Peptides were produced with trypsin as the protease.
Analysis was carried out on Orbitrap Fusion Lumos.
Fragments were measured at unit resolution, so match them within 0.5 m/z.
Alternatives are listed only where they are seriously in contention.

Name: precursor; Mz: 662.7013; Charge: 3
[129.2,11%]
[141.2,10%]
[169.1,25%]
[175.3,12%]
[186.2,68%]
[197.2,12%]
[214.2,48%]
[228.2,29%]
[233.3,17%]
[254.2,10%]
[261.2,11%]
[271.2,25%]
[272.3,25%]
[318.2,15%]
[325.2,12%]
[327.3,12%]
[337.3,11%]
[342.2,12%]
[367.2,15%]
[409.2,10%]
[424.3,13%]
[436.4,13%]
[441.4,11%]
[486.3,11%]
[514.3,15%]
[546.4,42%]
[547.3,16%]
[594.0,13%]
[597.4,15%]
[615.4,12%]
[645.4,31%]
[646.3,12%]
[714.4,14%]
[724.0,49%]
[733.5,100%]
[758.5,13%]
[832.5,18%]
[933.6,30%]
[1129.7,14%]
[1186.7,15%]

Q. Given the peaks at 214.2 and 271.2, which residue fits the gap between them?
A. With a residue mass of 57.0, glycine (G) matches the gap of 57.0.

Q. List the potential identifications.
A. NVGVAVPYGPVTVPVQHPR
Probability: 98%
Next best: none found

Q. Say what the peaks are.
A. 175.3 is y1 | 186.2 is a2 | 197.2 is b2-17 | 214.2 is b2 | 254.2 is y2-18 or b3-17 | 271.2 is b3 | 367.2 is y6^2+ | 409.2 is y3 | 424.3 is b5-17 | 441.4 is b5 | 594.0 is y11^2+ | 724.0 is y13^2+ | 733.5 is y6 | 832.5 is y7 | 933.6 is y8 | 1129.7 is y10 | 1186.7 is y11